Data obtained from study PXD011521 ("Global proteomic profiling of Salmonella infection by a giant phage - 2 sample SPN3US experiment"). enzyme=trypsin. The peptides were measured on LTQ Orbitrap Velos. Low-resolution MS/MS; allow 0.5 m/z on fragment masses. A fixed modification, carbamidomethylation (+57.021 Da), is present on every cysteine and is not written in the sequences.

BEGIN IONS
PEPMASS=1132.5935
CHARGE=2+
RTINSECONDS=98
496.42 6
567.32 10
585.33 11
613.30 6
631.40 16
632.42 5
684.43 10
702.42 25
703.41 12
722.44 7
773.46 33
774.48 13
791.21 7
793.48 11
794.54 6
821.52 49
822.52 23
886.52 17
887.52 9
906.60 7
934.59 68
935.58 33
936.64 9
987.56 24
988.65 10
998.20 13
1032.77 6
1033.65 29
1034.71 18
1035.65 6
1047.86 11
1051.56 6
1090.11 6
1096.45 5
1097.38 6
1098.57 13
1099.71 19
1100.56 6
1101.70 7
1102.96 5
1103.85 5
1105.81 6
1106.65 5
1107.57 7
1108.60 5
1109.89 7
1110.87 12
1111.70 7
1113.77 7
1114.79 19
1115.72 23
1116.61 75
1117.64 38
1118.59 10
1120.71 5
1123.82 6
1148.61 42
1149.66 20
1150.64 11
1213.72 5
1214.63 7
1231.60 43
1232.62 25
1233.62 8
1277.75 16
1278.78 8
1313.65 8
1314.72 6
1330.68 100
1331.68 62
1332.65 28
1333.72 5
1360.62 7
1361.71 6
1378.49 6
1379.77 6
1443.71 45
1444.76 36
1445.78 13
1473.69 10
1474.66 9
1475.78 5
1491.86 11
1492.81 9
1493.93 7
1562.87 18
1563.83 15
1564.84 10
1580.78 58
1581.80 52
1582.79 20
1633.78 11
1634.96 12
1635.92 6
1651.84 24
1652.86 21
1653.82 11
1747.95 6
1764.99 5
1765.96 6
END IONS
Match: VAVTELAHIVDETLAANNLDR
Probability: 99%
Also possible: none found
Modified residues: none | Formula: C97H162N28O34 | Calculated mass: 2263.1808 Da | Explained intensity: 74% | Cleavages seen: 14 of 20
Fragment matches:
a6	585.33
y5	631.40
y5 isotope	632.42
b7	684.43
y6	702.42
y6 isotope	703.41
y13²⁺	722.44
y7	773.46
y7 isotope	774.48
a8	793.48
b8	821.52
b8 isotope	822.52
y8	886.52
y8 isotope	887.52
a9	906.60
b9	934.59
b9 isotope	935.58
y9	987.56
y9 isotope	988.65
y18²⁺	998.20
b10	1033.65
b10 isotope	1034.71
y19²⁺	1047.86
y10-H2O	1098.57
y10	1116.61
y10 isotope	1117.64
a11	1120.71
p-H2O²⁺	1123.82
b11	1148.61
b11 isotope	1149.66
y11-H2O	1213.72
y11-NH3	1214.63
y11	1231.60
y11 isotope	1232.62
b12	1277.75
b12 isotope	1278.78
y12-NH3	1313.65
y12-NH3 isotope	1314.72
y12	1330.68
y12 isotope	1331.68
y13	1443.71
y13 isotope	1444.76
b14	1491.86
b14 isotope	1492.81
b15	1562.87
y14	1580.78
y14 isotope	1581.80
b16 or y15-H2O	1633.78
y15	1651.84
y15 isotope	1652.86
y16	1764.99
y16 isotope	1765.96